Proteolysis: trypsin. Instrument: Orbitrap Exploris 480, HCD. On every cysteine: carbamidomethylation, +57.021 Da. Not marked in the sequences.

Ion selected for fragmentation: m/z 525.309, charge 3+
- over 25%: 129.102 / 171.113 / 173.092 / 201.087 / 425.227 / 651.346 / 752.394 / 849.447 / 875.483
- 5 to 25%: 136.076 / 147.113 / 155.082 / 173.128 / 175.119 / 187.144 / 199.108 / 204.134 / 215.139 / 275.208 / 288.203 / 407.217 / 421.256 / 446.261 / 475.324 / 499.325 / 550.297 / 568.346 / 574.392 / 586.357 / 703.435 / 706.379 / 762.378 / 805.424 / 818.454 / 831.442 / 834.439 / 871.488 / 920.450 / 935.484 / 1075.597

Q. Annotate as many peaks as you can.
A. {"y1-H2O": 129.10, "y8": 875.48, "b6": 586.36, "y4": 475.32, "b6-H2O": 568.35, "y2": 275.21, "b9": 871.49, "y1": 147.11, "y7": 818.45, "y5": 574.39, "b5": 499.33, "y10": 1075.60, "y6": 703.44}

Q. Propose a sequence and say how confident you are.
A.
* KTIGVSIGDEVTVKK, 0.99
Likely interfering peptide: ITQM(+15.99)ILEGK (2+), giving y2 204.13, b2 215.14, y4 446.26, y6 706.38, y7 834.44, y8 935.48